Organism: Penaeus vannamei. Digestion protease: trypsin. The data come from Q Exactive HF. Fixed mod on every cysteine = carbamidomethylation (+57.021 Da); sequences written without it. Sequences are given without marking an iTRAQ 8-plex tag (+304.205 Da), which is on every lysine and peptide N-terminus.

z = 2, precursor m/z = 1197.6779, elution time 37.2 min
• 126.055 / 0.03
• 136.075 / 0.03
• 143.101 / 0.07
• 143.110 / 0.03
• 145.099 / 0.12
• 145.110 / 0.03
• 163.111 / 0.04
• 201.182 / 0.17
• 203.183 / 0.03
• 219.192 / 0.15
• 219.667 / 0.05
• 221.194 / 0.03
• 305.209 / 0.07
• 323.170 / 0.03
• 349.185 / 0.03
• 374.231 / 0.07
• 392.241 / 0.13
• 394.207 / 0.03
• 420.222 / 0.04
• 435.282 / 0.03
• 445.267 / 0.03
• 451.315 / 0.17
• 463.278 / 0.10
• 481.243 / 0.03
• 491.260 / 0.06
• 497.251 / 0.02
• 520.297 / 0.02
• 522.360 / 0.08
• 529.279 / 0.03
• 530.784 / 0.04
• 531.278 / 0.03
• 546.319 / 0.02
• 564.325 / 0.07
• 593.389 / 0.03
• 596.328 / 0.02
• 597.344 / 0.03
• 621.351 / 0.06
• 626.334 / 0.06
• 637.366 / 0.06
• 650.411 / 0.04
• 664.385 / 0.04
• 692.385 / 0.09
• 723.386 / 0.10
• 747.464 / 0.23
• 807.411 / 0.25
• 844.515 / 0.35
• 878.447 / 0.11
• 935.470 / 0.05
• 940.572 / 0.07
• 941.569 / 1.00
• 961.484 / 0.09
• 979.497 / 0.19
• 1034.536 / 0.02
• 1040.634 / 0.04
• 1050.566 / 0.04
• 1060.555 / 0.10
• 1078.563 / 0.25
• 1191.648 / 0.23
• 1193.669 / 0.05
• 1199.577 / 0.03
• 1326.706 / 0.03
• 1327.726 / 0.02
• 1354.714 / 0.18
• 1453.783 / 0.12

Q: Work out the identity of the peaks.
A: 451.315 (y1 +K); 593.389 (y3 +AA); 650.411 (y4 +G); 747.464 (y5 +P); 844.515 (y6 +P); 941.569 (y7 +P); 1040.634 (y8 +V); 392.241 (b1 +S); 463.278 (b2 +A); 564.325 (b3 +T); 621.351 (b4 +G); 692.385 (b5 +A); 807.411 (b6 +D); 878.447 (b7 +A); 979.497 (b8 +T); 1078.563 (b9 +V); 1191.648 (b10 +I); 1354.714 (b11 +Y); 1453.783 (b12 +V); 445.267 (b2-H2O); 546.319 (b3-H2O); 961.484 (b8-H2O); 1060.555 (b9-H2O); 435.282 (a2); 664.385 (a5); 1050.566 (a9); 1326.706 (a11); 323.170 (internal-PPGA); 349.185 (internal-PPPG); 394.207 (internal-PPGAA); 420.222 (internal-PPPGA); 491.260 (internal-PPPGAA); 136.075 (immonium Y); 305.209 (intact tag)

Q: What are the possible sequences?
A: SATGADATVIYVPPPGAAK [99%]

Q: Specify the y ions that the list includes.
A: y1, y3, y4, y5, y6, y7 and y8.

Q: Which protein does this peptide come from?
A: Succinate--CoA ligase [ADP/GDP-forming] subunit alpha, mitochondrial (C7M84_021485, A0A3R7PBU9), residues 85 to 103.